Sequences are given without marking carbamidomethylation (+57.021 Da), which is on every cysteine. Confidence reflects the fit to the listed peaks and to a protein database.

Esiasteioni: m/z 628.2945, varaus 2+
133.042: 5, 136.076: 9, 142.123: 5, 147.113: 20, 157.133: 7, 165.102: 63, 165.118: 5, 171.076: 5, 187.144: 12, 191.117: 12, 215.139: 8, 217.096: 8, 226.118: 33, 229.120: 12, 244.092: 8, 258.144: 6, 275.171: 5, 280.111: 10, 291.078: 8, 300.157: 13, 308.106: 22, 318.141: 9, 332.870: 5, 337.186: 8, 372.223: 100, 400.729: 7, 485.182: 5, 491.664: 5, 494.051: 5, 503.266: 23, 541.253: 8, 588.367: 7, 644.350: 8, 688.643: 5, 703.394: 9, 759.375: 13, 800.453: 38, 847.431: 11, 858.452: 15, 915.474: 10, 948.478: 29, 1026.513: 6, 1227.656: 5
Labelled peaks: 133.04 = imm C(cam), 147.11 = y1, 258.14 = y2-NH3, 275.17 = y2, 280.11 = a2, 308.11 = b2, 372.22 = y3, 503.27 = y4, 847.43 = y8, 948.48 = y9
Candidate sequences: {"FCTGSSIMPQK": 0.99}
Modifications: only the fixed ones
Formula: C53H86N14O17S2
Calculated mass: 1254.5737 Da
Intensity explained: 38%
Cleavages seen: 6 of 10
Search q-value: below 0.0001
Organism: Cupriavidus metallidurans

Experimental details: Sample from Cupriavidus metallidurans CH34. Experimental condition: medium: Tris-buffered mineral salt medium with sodium gluconate. Protease for the digest: trypsin. For these measurements the instrument was Orbitrap Exploris 480 and fragmentation was done by HCD.